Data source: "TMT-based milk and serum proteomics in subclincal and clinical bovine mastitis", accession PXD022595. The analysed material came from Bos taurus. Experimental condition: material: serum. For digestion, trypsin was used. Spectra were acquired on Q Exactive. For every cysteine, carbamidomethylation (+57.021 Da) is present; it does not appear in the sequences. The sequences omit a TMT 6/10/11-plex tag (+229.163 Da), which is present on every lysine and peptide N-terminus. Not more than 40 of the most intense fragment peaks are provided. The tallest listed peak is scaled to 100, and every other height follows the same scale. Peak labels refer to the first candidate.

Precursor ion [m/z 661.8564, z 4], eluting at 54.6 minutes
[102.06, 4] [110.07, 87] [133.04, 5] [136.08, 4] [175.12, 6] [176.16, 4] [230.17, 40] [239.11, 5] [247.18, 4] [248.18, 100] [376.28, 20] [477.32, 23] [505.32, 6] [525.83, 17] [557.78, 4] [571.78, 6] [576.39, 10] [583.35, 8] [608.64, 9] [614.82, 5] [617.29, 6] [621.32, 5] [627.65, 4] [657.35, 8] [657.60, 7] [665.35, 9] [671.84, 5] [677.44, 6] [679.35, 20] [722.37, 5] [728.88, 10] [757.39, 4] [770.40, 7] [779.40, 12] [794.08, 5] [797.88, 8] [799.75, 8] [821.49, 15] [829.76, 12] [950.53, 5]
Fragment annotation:
imm. E	102.06
imm. H	110.07
imm. C(cam)	133.04
imm. Y	136.08
whole tag	230.17
int. TH	239.11
y1	376.28
y2	477.32
y3	576.39
b12(3+)	608.64
b7(2+)	614.82
b13(3+)	627.65
prec-H2O(4+)	657.35
prec-NH3(4+)	657.60
y4	677.44
b8(2+)	679.35
b9(2+)	728.88
b10-H2O(2+)	770.40
b10(2+)	779.40
y6	821.49
y7	950.53
Top hit: SKGSYSCEVTHEGSTVTK
How sure: high
Modified residues: only the fixed ones
Chemical formula: C104[13C]12H189N26[15N]3O38S
Monoisotopic mass: 2643.3783 Da
Error: +6.9 ppm
Intensity explained: 58%
Cleavages seen: 11 of 17